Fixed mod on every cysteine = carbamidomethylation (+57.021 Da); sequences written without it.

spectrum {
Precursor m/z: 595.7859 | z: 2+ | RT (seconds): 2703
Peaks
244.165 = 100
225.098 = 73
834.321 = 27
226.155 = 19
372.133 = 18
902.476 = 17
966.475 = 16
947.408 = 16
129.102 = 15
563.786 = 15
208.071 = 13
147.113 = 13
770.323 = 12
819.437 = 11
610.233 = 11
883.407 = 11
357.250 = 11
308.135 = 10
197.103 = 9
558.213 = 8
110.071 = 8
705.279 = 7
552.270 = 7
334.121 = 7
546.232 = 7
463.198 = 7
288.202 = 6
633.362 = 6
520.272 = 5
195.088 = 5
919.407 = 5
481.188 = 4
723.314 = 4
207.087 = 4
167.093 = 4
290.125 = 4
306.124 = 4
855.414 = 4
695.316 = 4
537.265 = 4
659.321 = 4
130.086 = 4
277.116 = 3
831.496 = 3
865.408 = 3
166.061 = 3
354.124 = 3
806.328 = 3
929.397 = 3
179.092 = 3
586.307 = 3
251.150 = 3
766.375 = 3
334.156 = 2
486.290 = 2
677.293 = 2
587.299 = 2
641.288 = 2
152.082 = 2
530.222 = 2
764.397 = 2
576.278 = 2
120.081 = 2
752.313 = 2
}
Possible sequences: {"SHM(+15.99)WFEIPK": "almost certain"}
Modifications: oxidation on M3 | Molecular formula: C56H79N13O14S | Monoisotopic mass: 1189.5590 Da | Error: -1.5 ppm | Bond coverage: 8 of 8 | Source protein: Sedoheptulokinase (SHPK, Q9UHJ6) | Residues: 241-249 | Organism: Homo sapiens | Precursor neutral mass: 1189.557 Da | Order taken from the database: none
Marked peaks:
  244.17 y2
  225.10 b2
  834.32 b6
  226.16 y2-H2O
  372.13 b3
  902.48 y7-CH4SO
  966.48 y7
  947.41 b7
  129.10 y1-H2O
  563.79 precursor-CH4SO^2
  147.11 y1
  770.32 b6-CH4SO
  819.44 y6
  610.23 M(+15.99)WFE internal
  883.41 b7-CH4SO
  357.25 y3
  308.14 b3-CH4SO
  197.10 a2
  558.21 b4
  110.07 imm. H
  705.28 b5
  552.27 y8^2
  334.12 M(+15.99)W internal
  463.20 WFE internal
  633.36 y5
  520.27 y8-CH4SO^2
  919.41 a7
  481.19 M(+15.99)WF internal
  207.09 b2-H2O
  306.12 M(+15.99)W-CO internal
  130.09 y1-NH3
  277.12 FE internal
  354.12 b3-H2O
  806.33 a6
  929.40 b7-H2O
  334.16 WF internal
  486.29 y4
  576.28 WFEI internal
  120.08 imm. F

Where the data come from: Sample origin: Homo sapiens. Peptide fragmentation: HCD.